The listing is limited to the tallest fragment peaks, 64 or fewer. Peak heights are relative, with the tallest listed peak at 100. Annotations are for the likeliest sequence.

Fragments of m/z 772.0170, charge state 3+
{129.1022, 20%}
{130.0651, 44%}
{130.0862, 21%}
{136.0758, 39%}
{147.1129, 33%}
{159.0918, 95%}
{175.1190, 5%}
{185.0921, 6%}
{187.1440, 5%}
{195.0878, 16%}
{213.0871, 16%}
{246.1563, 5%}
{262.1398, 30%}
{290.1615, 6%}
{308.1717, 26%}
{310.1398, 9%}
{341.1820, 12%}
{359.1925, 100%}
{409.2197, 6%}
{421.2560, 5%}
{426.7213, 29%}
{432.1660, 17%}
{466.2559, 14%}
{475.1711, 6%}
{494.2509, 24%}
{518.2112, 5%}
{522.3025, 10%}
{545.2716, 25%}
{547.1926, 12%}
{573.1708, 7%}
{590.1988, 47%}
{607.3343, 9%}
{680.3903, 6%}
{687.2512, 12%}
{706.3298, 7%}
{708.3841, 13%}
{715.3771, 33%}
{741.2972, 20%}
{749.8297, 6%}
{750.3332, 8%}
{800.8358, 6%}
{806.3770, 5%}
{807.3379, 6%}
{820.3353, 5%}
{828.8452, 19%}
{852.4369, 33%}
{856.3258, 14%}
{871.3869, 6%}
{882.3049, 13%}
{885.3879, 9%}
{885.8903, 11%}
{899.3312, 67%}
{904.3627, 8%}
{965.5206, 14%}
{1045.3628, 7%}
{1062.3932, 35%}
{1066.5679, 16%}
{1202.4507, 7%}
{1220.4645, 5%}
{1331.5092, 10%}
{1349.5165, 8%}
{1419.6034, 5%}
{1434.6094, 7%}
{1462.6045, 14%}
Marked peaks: y1 (147.1129); y2 (262.1398); y3 (359.1925); y4 (545.2716); y6 (715.3771); y7 (852.4369); y7 2+ (426.7213); y8 (965.5206); y9 (1066.5679); b3 (475.1711); b4 (590.1988); b5 (687.2512); b7 (899.3312); b8 (1062.3932); b10 (1349.5165); b11 (1462.6045); b13 2+ (828.8452); b14 2+ (885.3879); y1-H2O (129.1022); y1-NH3 (130.0862); y3-H2O (341.1820); b4-NH3 (573.1708); b7-NH3 (882.3049); b8-NH3 (1045.3628); b10-H2O (1331.5092); b13-NH3 2+ (820.3353); a11 (1434.6094); internal-DP-CO (185.0921); internal-HG (195.0878); internal-DP (213.0871); internal-IHG (308.1717); internal-DPP (310.1398); internal-TIHG (409.2197); internal-IHGL (421.2560); internal-C[+57.0215]RD (432.1660); internal-HGLW (494.2509); Y immonium (136.0758); W immonium (159.0918); b14 2+ iso1 (885.8903)
Rank 1: [+43.0058]-DC[+57.0215]RDPPDYWTIHGLWPDK - 99%
Molecular formula: C104H144N28O31S | Mass error: +0.8 ppm | Share of listed intensity explained: 79% | Cleavages seen: 14 of 17 | Observed mass: 2313.029 Da | Stretches of unproven order: D1-R3, P6-D7

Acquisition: The material is from Homo sapiens. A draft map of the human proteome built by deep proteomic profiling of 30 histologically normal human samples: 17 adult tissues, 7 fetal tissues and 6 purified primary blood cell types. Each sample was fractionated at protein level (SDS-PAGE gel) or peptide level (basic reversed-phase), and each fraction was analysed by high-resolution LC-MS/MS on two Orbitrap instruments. Recorded for this sample: clinical group: histologically normal; time: adult; material: CD4+ T cells; extract: basic reversed-phase peptide fractionation; method: basic reversed-phase fractionation, LTQ Orbitrap Elite; fraction: 21. The fragmentation method was HCD.